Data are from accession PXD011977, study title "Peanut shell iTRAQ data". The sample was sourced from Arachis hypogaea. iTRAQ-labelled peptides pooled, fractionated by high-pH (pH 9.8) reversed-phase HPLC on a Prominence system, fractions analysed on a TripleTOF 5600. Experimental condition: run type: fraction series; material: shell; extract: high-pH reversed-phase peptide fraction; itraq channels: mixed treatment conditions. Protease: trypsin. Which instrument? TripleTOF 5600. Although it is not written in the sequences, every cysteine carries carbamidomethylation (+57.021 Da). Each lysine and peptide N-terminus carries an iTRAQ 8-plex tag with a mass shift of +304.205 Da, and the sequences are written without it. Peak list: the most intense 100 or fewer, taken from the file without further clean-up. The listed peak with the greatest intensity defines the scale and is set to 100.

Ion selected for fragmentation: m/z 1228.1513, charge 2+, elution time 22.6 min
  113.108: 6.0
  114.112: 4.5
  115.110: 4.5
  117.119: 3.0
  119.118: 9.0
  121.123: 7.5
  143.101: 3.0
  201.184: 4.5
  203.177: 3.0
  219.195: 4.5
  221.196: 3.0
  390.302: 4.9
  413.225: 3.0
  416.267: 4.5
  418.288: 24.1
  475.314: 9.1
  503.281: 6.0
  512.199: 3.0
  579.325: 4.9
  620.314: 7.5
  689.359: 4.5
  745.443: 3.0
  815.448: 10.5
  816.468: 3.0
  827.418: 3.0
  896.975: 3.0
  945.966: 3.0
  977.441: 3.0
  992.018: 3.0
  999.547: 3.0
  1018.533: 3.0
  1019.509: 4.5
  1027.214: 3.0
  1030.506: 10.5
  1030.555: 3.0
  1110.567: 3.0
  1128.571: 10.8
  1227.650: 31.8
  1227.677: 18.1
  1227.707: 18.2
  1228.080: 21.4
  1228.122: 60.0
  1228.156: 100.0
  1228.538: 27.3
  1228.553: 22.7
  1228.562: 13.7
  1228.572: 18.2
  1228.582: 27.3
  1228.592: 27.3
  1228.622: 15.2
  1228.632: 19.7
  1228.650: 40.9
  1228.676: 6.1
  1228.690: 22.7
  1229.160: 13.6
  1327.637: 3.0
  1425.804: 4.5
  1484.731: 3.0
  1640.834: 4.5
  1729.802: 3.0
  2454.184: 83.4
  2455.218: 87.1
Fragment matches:
113.108  reporter
114.112  reporter
115.110  reporter
117.119  reporter
119.118  reporter
390.302  a1
416.267  y4
418.288  b1
475.314  b2
579.325  y5
815.448  b5
999.547  b7
1019.509  y19^2
1030.506  y9
1110.567  b8-H2O
1128.571  b8
1228.156  precursor^2
1425.804  b11
1640.834  y15
First choice: IGPNEPSELAIHENAYGLAR
Confidence in the match: 0.90
Alternatives: none in contention
PTMs: only the fixed ones | Chemical formula: C101[13C]7H171N30[15N]O34 | Theoretical neutral mass: 2454.2810 Da | Explained intensity: 25% | Backbone bonds with an ion: 8 of 19 | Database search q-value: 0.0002 | Order not shown by the fragments: P3-E5, P6-S7, L9-I11, H12-A15, G17-R20